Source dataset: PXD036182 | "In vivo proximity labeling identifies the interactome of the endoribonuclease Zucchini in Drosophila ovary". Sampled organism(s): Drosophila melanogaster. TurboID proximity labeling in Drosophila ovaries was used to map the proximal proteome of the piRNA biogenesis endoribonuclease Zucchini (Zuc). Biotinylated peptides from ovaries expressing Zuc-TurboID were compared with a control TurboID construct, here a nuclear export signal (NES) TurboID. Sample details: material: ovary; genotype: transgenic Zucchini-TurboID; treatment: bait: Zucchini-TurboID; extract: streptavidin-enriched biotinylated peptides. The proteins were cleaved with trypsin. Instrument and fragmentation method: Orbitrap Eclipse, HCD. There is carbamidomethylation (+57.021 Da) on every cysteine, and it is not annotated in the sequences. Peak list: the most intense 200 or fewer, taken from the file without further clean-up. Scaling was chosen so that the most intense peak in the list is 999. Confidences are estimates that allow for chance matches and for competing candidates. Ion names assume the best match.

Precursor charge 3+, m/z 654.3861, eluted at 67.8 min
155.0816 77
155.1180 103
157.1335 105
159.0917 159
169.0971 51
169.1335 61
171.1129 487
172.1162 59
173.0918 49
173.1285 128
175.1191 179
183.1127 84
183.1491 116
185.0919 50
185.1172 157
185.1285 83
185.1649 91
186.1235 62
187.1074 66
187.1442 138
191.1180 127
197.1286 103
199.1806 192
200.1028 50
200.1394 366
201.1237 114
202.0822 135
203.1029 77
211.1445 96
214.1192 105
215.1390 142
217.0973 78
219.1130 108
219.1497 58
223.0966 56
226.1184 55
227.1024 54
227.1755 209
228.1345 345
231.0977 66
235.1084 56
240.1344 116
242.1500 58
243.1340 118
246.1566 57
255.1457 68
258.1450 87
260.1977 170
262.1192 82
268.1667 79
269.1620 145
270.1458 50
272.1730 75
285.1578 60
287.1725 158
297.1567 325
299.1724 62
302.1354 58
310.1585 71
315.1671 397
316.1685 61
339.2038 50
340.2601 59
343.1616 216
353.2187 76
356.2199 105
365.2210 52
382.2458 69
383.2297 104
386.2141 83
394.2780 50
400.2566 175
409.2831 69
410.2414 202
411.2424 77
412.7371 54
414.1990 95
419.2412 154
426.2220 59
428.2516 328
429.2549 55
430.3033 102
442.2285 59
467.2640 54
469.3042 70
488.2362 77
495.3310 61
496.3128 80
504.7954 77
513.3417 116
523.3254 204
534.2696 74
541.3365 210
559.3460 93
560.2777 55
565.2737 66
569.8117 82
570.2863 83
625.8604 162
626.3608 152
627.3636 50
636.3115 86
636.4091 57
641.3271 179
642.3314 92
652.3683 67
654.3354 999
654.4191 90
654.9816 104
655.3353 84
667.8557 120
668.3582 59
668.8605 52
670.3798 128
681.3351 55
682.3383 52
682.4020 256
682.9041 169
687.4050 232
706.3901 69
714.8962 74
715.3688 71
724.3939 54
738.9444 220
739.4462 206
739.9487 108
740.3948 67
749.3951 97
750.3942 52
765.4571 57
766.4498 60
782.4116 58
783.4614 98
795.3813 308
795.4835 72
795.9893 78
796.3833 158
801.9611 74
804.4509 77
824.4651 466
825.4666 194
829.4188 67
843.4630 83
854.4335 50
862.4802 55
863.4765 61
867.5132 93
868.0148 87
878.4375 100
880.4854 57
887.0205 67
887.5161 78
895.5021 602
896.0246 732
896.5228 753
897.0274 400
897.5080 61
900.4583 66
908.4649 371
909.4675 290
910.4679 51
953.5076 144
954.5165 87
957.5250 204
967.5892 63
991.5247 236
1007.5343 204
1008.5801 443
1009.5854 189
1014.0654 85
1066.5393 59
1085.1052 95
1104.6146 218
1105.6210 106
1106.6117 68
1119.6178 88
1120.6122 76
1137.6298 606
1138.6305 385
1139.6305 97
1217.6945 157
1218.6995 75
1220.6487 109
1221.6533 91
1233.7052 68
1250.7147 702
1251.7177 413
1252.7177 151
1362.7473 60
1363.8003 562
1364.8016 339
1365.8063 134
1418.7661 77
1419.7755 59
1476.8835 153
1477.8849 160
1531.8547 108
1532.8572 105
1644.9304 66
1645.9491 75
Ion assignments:
y2 +IK 260.20
y3++ +L 187.14
y4 +G 430.30
y5 +E 559.35
y6 +Q 687.41
y7 +H 824.47
y7++ 412.74
y8 +A 895.50
y9 +I 1008.58
y9++ 504.80
y10 +E 1137.63
y11 +L 1250.71
y11++ 625.86
y12 +L 1363.80
y12++ 682.40
y13 +I 1476.88
y13++ 738.94
y14++ +I 795.48
y16++ +GS 867.51
y17++ +G 896.02
b2 +AV 171.11
b3 +G 228.13
b4 +G 285.16
b15 1531.85
y5-H2O 541.34
y6-NH3 670.38
y10-H2O 1119.62
y17-H2O++ 887.02
b6-H2O 467.26
a3 200.14
int(IA-CO) 157.13
int(SI-CO) 173.13
int(SI-H2O) 183.11
int(IA) 185.13
int(II-CO) 199.18
int(SI) 201.12
int(GGS) 202.08
int(VGG) 214.12
int(LE-CO) 215.14
int(II) 227.18
int(GSI-H2O) 240.13
int(LE) 243.13
int(GSI) 258.15
int(GGSI) 315.17
int(IIL) 340.26
int(LLE) 356.22
int(ILLE) 469.30
b2 isotope 172.12
int(GGSI) isotope 316.17
y11++ isotope 626.36
y12++ isotope 682.90
y13++ isotope 739.45
y13++ 2nd isotope 739.95
y14++ isotope 795.99
y7 isotope 825.47
y16++ isotope 868.01
y17-H2O++ isotope 887.52
y17++ isotope 896.52
y17++ 2nd isotope 897.03
y9 isotope 1009.59
y10-H2O isotope 1120.61
y10 isotope 1138.63
y10 2nd isotope 1139.63
y11 isotope 1251.72
y11 2nd isotope 1252.72
y12 isotope 1364.80
y12 2nd isotope 1365.81
y13 isotope 1477.88
b15 isotope 1532.86
Shortlist:
#1 AVGGSIILLEIAHQEGLIK, 0.99
Formula: C89H153N23O26 | Monoisotopic mass: 1960.1357 Da | Cleavages seen: 16 of 18 | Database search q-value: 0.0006 | From protein: RE45833p (Fundc1, Q9VL16) | Location: 48-66 | Measured neutral mass: 1960.136 Da